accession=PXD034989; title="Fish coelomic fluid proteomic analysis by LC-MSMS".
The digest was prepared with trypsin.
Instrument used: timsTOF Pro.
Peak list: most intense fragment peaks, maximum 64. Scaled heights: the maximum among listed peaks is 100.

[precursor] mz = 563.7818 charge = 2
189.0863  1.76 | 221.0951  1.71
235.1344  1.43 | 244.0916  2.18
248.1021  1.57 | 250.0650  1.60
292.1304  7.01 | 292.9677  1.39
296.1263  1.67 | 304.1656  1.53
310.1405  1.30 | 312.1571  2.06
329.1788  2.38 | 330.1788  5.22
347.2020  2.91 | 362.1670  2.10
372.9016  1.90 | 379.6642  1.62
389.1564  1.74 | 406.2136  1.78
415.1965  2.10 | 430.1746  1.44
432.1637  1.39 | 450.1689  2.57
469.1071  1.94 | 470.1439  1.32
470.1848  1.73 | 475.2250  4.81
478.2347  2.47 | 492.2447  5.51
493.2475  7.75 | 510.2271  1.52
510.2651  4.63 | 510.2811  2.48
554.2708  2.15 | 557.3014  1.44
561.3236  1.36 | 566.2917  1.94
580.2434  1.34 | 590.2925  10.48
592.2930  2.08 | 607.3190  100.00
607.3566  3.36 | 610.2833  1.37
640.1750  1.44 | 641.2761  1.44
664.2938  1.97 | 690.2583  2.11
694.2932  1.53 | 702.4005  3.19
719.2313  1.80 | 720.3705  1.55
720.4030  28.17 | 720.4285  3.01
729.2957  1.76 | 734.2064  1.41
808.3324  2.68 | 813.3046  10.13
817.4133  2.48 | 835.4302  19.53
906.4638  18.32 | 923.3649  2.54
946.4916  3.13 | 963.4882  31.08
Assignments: [(347.2020, "y3 +TAR"), (510.2651, "y4 +Y"), (607.3190, "y5 +P"), (304.1656, "y5^2+"), (720.4030, "y6 +I"), (835.4302, "y7 +D"), (906.4638, "y8 +A"), (963.4882, "y9 +G"), (221.0951, "b2 +YG"), (292.1304, "b3 +A"), (330.1788, "y3-NH3"), (493.2475, "y4-NH3"), (590.2925, "y5-NH3"), (702.4005, "y6-H2O"), (817.4133, "y7-H2O"), (244.0916, "int. GAD")]
Putative peptide: YGADIPYTAR - secure
Elemental formula: C51H75N13O16; Theoretical neutral mass: 1125.5455 Da; Error: +3.2 ppm; Bonds covered: 7 of 9; Precursor neutral mass: 1125.549 Da; Stretches of unproven order: T8-R10